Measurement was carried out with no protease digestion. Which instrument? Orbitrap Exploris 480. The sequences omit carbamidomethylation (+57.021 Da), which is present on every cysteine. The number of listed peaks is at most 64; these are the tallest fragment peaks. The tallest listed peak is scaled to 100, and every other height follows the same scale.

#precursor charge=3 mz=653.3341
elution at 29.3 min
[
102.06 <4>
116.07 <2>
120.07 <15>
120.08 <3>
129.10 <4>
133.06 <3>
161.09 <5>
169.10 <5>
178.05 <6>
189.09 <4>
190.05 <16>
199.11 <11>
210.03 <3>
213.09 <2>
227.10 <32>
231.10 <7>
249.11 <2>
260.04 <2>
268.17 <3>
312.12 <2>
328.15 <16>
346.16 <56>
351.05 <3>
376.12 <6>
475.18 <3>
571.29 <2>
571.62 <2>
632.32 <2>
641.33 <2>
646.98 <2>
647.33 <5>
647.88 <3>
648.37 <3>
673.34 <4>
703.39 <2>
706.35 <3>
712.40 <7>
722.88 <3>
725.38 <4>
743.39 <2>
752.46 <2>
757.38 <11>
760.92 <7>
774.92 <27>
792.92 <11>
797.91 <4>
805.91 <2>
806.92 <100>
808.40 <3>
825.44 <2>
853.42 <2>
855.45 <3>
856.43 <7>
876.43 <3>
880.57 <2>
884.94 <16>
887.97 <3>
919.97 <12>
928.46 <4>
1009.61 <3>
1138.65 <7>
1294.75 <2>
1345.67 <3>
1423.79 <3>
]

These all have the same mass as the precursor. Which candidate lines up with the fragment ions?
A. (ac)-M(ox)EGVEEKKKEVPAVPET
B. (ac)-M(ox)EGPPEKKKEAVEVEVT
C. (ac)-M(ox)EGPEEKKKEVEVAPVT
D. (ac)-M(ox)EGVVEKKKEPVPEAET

A
Matched ions (b and y): 13 for A, 5 for B, 4 for C and 7 for D.

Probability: 0.99
Annotation: 102.06: y1-H2O | 120.07: y1 | 169.10: PA internal | 190.05: b1 | 199.11: PE-CO internal | 227.10: PE internal | 231.10: y2-H2O | 249.11: y2 | 268.17: VPA internal | 312.12: b3-CH4SO | 328.15: y3-H2O | 346.16: y3 | 376.12: b3 | 475.18: b4 | 647.33: precursor-H2O^3 | 673.34: b11^2 | 712.40: y7 | 757.38: b13^2 | 797.91: b14-H2O^2 | 806.92: b14^2 | 855.45: b15^2 | 919.97: b16^2 | 1345.67: b11